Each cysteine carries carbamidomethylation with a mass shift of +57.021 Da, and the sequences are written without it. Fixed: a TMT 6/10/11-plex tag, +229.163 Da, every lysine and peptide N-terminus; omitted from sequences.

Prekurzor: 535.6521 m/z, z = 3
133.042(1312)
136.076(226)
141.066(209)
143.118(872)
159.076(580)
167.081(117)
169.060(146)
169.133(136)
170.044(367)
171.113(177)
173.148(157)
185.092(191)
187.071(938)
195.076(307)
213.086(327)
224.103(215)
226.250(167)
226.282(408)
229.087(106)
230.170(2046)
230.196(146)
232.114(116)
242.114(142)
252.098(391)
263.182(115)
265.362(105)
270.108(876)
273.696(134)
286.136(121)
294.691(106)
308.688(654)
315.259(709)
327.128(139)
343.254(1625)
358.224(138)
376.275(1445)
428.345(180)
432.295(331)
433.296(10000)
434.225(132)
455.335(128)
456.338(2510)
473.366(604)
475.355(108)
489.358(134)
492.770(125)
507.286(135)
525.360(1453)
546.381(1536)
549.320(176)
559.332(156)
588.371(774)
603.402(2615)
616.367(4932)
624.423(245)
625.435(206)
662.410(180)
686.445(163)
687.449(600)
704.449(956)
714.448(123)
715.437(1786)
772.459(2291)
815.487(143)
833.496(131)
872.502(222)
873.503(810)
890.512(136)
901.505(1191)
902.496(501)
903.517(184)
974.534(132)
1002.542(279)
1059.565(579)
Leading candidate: ILCVGETGIGK (weak, 50%); ILCVGETGLGK (weak, 50%)
These differ only by I and L, which have the same mass.
Peak labels under the best match: [(376.275, "y1"), (433.296, "y2"), (546.381, "y3"), (273.696, "y3^2+"), (603.402, "y4"), (704.449, "y5"), (833.496, "y6"), (890.512, "y7"), (343.254, "b1"), (456.338, "b2"), (616.367, "b3"), (715.437, "b4"), (772.459, "b5"), (901.505, "b6"), (1002.542, "b7"), (1059.565, "b8"), (686.445, "y5-H2O"), (815.487, "y6-H2O"), (872.502, "y7-H2O"), (315.259, "a1"), (428.345, "a2"), (588.371, "a3"), (873.503, "a6"), (141.066, "int(TG-H2O)"), (143.118, "int(GI-CO)"), (159.076, "int(TG)"), (169.060, "int(GE-H2O)"), (171.113, "int(GI)"), (187.071, "int(GE)"), (133.042, "immonium C(cam)"), (230.170, "tag ion")]

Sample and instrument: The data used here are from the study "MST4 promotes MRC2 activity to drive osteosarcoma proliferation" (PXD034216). Biological source: Homo sapiens. The digestion used trypsin. Instrument: Orbitrap Fusion (fragmentation by HCD).